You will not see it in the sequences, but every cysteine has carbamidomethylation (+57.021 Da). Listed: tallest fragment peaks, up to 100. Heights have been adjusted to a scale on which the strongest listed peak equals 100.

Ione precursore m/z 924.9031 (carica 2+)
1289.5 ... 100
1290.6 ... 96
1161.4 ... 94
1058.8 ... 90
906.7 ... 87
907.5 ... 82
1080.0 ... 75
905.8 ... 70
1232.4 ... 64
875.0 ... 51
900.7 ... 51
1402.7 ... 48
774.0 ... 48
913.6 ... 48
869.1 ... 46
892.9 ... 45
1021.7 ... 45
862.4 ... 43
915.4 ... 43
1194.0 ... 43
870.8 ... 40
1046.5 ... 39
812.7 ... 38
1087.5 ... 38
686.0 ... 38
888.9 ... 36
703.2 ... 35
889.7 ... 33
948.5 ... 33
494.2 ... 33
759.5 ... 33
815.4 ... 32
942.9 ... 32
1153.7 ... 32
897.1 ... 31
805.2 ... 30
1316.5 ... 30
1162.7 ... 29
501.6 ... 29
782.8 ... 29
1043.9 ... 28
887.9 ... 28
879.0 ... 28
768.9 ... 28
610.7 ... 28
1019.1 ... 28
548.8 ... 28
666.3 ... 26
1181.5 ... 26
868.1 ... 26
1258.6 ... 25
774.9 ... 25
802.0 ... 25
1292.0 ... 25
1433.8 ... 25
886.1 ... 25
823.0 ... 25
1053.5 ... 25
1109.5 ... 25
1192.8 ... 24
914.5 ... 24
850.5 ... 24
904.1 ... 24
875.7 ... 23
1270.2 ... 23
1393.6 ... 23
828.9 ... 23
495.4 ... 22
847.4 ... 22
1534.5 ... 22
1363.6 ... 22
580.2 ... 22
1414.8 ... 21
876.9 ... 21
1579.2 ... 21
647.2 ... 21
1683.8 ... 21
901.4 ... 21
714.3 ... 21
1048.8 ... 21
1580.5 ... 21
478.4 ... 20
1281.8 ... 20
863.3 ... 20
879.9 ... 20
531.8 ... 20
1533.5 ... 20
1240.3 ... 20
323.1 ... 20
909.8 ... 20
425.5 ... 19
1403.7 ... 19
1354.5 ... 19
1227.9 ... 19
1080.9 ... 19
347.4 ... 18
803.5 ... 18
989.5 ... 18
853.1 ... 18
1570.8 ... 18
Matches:
* DTVMLGADYYETDAER	fairly confident, 90%
PTMs: none; Formula: C78H117N19O31S; Monoisotopic mass: 1847.7884 Da; Precursor mass error: +1.8 ppm; Bond coverage: 7 of 15; Precursor neutral mass: 1847.792 Da
Interpreted peaks: 1046.5 (y8), 1161.4 (y9), 1232.4 (y10), 1289.5 (y11), 1402.7 (y12), 1533.5 (y13), 1258.6 (b11), 1240.3 (b11-H2O), 1290.6 (y11 isotope), 1403.7 (y12 isotope), 1534.5 (y13 isotope)

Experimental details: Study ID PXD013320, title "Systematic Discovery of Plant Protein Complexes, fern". The sample derives from Ceratopteris richardii. Conditions of this sample: run type: fraction series; material: frond extract; extract: native extract, size exclusion chromatography. Cleavage enzyme: trypsin. Analysis was carried out on Orbitrap Fusion. Low-resolution MS/MS; allow 0.5 m/z on fragment masses.